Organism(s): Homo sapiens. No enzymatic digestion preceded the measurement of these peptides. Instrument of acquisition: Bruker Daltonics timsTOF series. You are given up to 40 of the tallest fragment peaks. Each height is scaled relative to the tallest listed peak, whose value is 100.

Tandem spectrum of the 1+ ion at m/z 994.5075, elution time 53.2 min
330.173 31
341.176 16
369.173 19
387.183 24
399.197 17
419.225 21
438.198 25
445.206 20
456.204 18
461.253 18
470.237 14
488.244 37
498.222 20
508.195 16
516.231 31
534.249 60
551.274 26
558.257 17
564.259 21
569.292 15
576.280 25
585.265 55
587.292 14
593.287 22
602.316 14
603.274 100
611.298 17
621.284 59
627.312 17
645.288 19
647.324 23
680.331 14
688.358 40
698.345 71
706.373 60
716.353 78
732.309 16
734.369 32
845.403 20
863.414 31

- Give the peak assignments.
  387.183 [SIAD internal]; 419.225 [b(4)]; 461.253 [y(4)]; 516.231 [b(5)-H2O]; 534.249 [b(5)]; 558.257 [y(5)-H2O]; 576.280 [y(5)]; 593.287 [a(6)]; 603.274 [b(6)-H2O]; 621.284 [b(6)]; 647.324 [y(6)]; 706.373 [a(7)]; 716.353 [b(7)-H2O]; 734.369 [b(7)]; 845.403 [b(8)-H2O]; 863.414 [b(8)]

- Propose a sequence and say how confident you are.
  FSIADSIEL
Conf.: 0.99

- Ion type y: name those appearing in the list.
  y4, y5 and y6.